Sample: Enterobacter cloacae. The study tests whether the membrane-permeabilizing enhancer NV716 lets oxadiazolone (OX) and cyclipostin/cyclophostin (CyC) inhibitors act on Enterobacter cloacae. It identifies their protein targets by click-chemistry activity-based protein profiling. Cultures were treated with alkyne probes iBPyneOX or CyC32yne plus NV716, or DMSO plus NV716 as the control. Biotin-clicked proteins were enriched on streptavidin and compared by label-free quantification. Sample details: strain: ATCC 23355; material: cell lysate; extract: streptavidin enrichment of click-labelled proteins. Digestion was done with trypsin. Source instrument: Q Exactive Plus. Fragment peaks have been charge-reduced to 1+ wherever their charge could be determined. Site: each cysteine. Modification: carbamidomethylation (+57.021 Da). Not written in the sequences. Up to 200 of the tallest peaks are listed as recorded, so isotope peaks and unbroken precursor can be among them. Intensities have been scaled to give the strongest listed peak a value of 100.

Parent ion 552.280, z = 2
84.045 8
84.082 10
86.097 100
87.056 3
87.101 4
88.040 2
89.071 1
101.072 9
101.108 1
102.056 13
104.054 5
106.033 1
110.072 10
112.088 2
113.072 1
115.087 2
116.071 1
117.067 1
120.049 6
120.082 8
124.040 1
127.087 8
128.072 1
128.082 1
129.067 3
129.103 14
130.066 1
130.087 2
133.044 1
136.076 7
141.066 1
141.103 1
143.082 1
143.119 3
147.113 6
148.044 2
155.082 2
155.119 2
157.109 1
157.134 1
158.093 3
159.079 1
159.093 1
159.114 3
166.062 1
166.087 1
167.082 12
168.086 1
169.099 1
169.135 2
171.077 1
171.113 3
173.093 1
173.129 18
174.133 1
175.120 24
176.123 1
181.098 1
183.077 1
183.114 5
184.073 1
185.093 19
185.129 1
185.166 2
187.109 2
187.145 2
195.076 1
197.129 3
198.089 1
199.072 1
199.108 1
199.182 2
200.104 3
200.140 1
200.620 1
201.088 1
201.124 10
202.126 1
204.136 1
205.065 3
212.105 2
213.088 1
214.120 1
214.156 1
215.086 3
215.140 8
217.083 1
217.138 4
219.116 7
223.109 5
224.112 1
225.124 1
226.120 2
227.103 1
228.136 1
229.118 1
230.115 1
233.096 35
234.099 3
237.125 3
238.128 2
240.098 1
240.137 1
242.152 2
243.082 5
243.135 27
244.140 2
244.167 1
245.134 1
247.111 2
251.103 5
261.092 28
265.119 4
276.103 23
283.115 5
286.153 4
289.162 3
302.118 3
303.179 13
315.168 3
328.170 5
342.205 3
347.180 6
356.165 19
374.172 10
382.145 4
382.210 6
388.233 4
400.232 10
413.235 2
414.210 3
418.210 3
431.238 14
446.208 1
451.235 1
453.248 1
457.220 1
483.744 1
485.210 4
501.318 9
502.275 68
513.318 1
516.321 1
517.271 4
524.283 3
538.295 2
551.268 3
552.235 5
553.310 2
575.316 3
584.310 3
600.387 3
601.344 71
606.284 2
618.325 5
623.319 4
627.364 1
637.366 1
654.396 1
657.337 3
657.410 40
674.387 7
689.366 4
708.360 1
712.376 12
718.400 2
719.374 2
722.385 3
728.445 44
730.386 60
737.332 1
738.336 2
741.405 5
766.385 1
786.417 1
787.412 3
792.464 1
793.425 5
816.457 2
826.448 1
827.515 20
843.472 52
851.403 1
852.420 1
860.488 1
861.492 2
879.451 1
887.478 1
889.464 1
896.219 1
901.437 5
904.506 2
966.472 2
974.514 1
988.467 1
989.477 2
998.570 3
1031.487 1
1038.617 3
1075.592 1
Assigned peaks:
  175.12 y1 +R
  303.18 y2 +Q
  431.24 y3 +Q
  502.28 y4 +A
  601.34 y5 +V
  730.39 y6 +E
  843.47 y7 +L
  974.51 y8 +M
  261.09 b2 +EM
  374.17 b3 +L
  157.11 y1-H2O
  158.09 y1-NH3
  286.15 y2-NH3
  414.21 y3-NH3
  712.38 y6-H2O
  826.45 y7-NH3
  413.24 y7-H2O^2
  243.08 b2-H2O
  356.17 b3-H2O
  485.21 b4-H2O
  102.06 a1
  233.10 a2
  143.12 int(VA-CO)
  171.11 int(VA)
  200.10 int(AQ)
  201.12 int(EV-CO)
  215.14 int(LE-CO)
  217.14 int(ML-CO)
  225.12 int(LE-H2O)
  229.12 int(EV)
  243.14 int(LE)
  245.13 int(ML)
  342.21 int(LEV)
  84.05 immonium E-H2O
  86.10 immonium L/I
  101.07 immonium Q
  104.05 immonium M
  112.09 immonium R-NH3
  87.10 immonium L/I+i
  176.12 y1+i
  202.13 int(EV-CO)+i
  234.10 a2+i
  244.14 int(LE)+i
Interpretation: EMLEVAQQR (0.99)
Formula: C45H78N14O16S
Bond coverage: 8 of 8
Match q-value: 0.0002
From protein: Formate dehydrogenase iron-sulfur subunit (fdxH, A0A427KIC0)
Measured neutral mass: 1102.545 Da